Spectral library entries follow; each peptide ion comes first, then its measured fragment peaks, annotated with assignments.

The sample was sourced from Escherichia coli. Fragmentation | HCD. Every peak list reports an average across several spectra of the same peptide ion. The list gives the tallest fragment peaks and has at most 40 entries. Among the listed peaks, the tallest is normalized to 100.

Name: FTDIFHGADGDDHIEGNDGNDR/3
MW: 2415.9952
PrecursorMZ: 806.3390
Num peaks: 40
110.072 74 H immonium
120.081 41 F immonium
136.076 17
175.119 51 y1
201.124 12
210.025 26
221.129 19 a2
249.123 16 b2
285.134 11 internal FH
346.140 19 b3-H2O
364.150 56 b3
449.240 28 a4
461.210 49 y4
477.234 20 b4
563.746 21 y10++
598.574 18
621.261 36 y11++
696.295 25
700.795 41
707.285 24 y13++
714.794 54 b13++
723.633 13 y20+++
733.365 14 a6
747.300 58 y7
757.326 21 y21+++
757.649 16 y21+++ isotope
761.360 23 b6
771.335 16 b14++
797.390 60
800.329 32
828.827 64 y16++
835.856 13 b15++
876.340 100 y8
897.357 63 y17++
970.890 39 y18++
989.427 48 y9
1004.447 14 b9
1085.442 13
1176.494 16 b11
1291.520 27 b12
Match confidence: confident, 99%

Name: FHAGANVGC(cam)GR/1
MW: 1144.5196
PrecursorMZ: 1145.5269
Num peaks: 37
89.896 4
97.365 20
110.072 5 H immonium
112.087 7 R-NH3 immonium
127.272 28
127.282 68
137.965 4
158.093 7
175.120 19 y1
232.141 4 y2
285.134 34 b2
356.173 20 b3
413.214 17
432.167 8
449.193 21 y4
484.232 19 b5
528.771 4
548.264 17 y5
553.255 6
598.273 28 b6
645.277 21 y6-NH3
669.348 21 a7
680.316 5 b7-NH3
697.341 51 b7
754.369 5 b8
789.869 5
844.378 7 y9-NH3
861.403 17 y9
971.411 18 b10
981.425 8 y10-NH3
988.456 19
989.427 19
1054.516 23
1085.488 40
1110.486 8
1127.518 27 precursor-H2O
1128.498 100 precursor-NH3
Match confidence: confident, 99%

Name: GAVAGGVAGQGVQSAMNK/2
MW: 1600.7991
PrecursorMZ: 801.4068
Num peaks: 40
120.081 10
129.102 39 y1-H2O
136.076 15
147.113 17 y1
175.119 19
183.113 24
214.118 9 internal GGV
226.118 14
244.129 11 y2-NH3
257.124 21 internal AGQ
257.161 23
261.156 26 y2
271.177 9 a4
282.181 9
299.172 19 b4
311.172 14
314.146 20 internal AGQG
328.198 18
353.218 11
368.193 16
385.220 27
392.196 20 y3
410.240 12
463.233 16 y4
467.261 14
484.290 16
494.272 12 b7-H2O
550.266 37 y5
661.298 12 y6-NH3
678.324 28 y6
834.414 46 y8
945.442 10 y9-NH3
962.471 12 y9
1019.494 80 y10
1073.508 10 y11-NH3
1090.531 100 y11
1189.598 15 y12
1246.621 25 y13
1303.645 48 y14
1374.679 19 y15
Match confidence: confident, 99%

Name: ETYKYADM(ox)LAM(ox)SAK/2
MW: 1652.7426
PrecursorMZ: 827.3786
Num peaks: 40
129.102 100 y1-H2O
130.087 7 y1-NH3
136.076 40 Y immonium
147.113 15 y1
210.025 7
213.087 16 b2-H2O
218.150 9 y2
231.098 13 b2
305.182 19 y3
376.150 19 b3-H2O
452.217 12 y4
522.255 8 b4
523.255 13 y5
598.802 14 y11-CH4SO++
630.801 20 y11++
667.308 20 b5-H2O
680.333 11 y12-CH4SO++
685.319 18 b5
712.333 16 y12++
719.376 18 y7-CH4SO
754.374 18
756.353 9 b6
763.380 31
777.367 7
783.372 19 y7
786.373 56
795.378 92 precursor-CH4SO++
809.378 10
818.373 42 precursor-H2O++
834.403 13 y8-CH4SO
841.440 8
871.382 15 b7
898.400 14 y8
905.437 35 y9-CH4SO
969.437 33 y9
1004.504 15
1068.503 52 y10-CH4SO
1132.499 47 y10
1196.599 9 y11-CH4SO
1260.592 8 y11
Match confidence: confident, 99%